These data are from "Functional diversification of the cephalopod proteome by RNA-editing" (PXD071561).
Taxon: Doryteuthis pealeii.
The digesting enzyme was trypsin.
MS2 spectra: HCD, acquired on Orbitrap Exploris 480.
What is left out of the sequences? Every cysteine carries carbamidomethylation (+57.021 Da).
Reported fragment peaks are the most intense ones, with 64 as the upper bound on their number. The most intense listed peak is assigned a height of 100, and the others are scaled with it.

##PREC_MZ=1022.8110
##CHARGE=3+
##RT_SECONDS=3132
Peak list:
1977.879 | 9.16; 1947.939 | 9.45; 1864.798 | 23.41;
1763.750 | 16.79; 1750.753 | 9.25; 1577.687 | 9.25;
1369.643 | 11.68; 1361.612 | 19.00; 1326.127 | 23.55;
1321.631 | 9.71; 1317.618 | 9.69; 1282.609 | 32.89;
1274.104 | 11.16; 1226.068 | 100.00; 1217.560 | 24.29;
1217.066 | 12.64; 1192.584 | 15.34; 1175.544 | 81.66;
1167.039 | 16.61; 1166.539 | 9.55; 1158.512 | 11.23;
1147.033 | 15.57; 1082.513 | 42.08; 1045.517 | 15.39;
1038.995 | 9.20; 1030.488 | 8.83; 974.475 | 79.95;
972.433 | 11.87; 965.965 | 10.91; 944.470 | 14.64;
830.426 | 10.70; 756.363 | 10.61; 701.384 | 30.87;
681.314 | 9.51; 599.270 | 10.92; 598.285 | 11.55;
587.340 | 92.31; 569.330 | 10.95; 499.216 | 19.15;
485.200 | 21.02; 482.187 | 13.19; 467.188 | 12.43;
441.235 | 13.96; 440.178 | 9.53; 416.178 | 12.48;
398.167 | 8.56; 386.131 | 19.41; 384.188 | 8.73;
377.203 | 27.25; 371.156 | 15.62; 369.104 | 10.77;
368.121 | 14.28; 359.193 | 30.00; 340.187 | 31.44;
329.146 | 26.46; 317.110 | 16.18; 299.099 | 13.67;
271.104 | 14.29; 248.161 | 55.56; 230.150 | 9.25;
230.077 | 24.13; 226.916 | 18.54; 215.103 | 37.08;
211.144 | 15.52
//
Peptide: VDNSSLTGESEPQSRSAEFTNENPLETK (confident, 99%)
Mods: none | Molecular formula: C126H200N36O53 | Calculated mass: 3065.4061 Da | Share of listed intensity explained: 80% | Backbone bonds with an ion: 19 of 27 | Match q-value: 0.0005 | Source protein: Sodium/potassium-transporting ATPase subunit alpha (A4LAB2)
What each peak is: internal-PL = 211.144, b2 = 215.103, internal-DN = 230.077, y2-18 = 230.150, y2 = 248.161, internal-DNS-18 = 299.099, internal-DNS = 317.110, b3 = 329.146, internal-PLE = 340.187, y3-18 = 359.193, y3 = 377.203, b4-18 = 398.167, b4 = 416.178, internal-PLET = 441.235, b5-18 = 485.200, y5-18 = 569.330, y5 = 587.340, b6-18 = 598.285, b6-17 = 599.270, y6 = 701.384, y7 = 830.426, y8 = 944.470, y17-17^2+ = 965.965, b10-18 = 972.433, y17^2+ = 974.475, y18-17^2+ = 1030.488, y18^2+ = 1038.995, y9 = 1045.517, y19^2+ = 1082.513, y20^2+ = 1147.033, y21-18^2+ = 1166.539, y21-17^2+ = 1167.039, y21^2+ = 1175.544, y10 = 1192.584, y22-18^2+ = 1217.066, y22-17^2+ = 1217.560, y22^2+ = 1226.068, y23-17^2+ = 1274.104, y23^2+ = 1282.609, y24-17^2+ = 1317.618, y11 = 1321.631, y24^2+ = 1326.127, y25^2+ = 1369.643, y17 = 1947.939